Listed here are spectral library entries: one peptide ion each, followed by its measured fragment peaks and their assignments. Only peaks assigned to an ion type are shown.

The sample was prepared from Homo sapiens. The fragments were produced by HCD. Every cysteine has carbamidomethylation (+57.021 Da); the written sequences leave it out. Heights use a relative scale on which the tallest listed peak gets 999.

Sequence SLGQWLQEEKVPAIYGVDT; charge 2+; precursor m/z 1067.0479
[129.102 491] (int. GV-CO)
[136.076 483] (imm. Y)
[141.102 228] (int. PA-CO)
[157.097 190] (int. GV)
[159.092 399] (imm. W)
[169.097 770] (int. PA)
[173.129 854] (a2)
[186.088 247] (int. GQ)
[201.124 854] (b2)
[215.103 195] (int. VD)
[217.082 596] (y2-H2O)
[221.092 487] (int. YG)
[235.093 731] (y2)
[240.135 182] (b3-H2O)
[258.109 162] (int. QE)
[258.145 308] (b3)
[272.124 195] (int. GVD)
[272.177 163] (int. WL-CO)
[282.181 958] (int. PAI)
[299.172 183] (int. LGQ)
[300.170 220] (int. WL)
[316.150 201] (y3-H2O)
[320.160 349] (int. YGV)
[334.177 240] (int. IYG)
[368.193 171] (b4-H2O)
[372.166 337] (int. GQW)
[386.204 439] (b4)
[387.152 162] (int. QEE)
[391.181 157] (y4)
[428.230 175] (int. QWL)
[435.187 840] (int. YGVD)
[445.244 307] (int. PAIY)
[502.266 313] (int. PAIYG)
[515.244 220] (int. QEEK)
[536.236 187] (y5-H2O)
[544.288 280] (a5)
[554.240 396] (y5)
[555.257 172] (b5-NH3)
[572.283 595] (b5)
[601.335 408] (int. PAIYGV)
[685.367 387] (b6)
[716.359 300] (y13-NH3^2)
[796.404 163] (b7-NH3)
[813.424 283] (b7)
[835.420 649] (y8)
[942.464 212] (b8)
[1199.604 169] (b10)
[1280.662 308] (b11-H2O)
[1298.675 999] (b11)
[1466.772 178] (b13)
[1579.851 245] (b14)
Est. probability: 0.99